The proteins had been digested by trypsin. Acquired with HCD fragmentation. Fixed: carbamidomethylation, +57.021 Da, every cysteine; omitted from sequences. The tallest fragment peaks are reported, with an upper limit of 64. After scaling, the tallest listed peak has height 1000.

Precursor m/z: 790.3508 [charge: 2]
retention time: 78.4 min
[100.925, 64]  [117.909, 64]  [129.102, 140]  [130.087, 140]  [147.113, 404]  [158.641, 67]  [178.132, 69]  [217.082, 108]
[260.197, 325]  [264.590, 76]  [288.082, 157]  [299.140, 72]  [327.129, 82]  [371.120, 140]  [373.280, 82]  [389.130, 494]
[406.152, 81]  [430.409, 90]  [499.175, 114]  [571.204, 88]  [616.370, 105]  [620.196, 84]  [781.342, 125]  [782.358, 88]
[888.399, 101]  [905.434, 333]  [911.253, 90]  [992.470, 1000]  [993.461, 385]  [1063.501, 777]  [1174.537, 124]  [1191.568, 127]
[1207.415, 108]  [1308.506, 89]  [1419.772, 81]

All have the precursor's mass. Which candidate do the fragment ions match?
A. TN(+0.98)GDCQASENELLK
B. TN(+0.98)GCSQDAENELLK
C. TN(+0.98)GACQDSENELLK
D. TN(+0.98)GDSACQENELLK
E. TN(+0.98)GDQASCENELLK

(E)
Ion types: b and y; matched: 8 for A, 6 for B, 6 for C, 8 for D and 11 for E.

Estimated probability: 99%
Peak labels:
y1-H2O 129.102
y1-NH3 130.087
y1 147.113
b2 217.082
y2 260.197
internal N(+0.98)GD 288.082
b4-H2O 371.120
y3 373.280
b4 389.130
b5-H2O 499.175
b6-NH3 571.204
y5 616.370
prec-H2O++ 781.342
y7 905.434
y8 992.470
y9 1063.501
y10-NH3 1174.537
y10 1191.568
b11 1207.415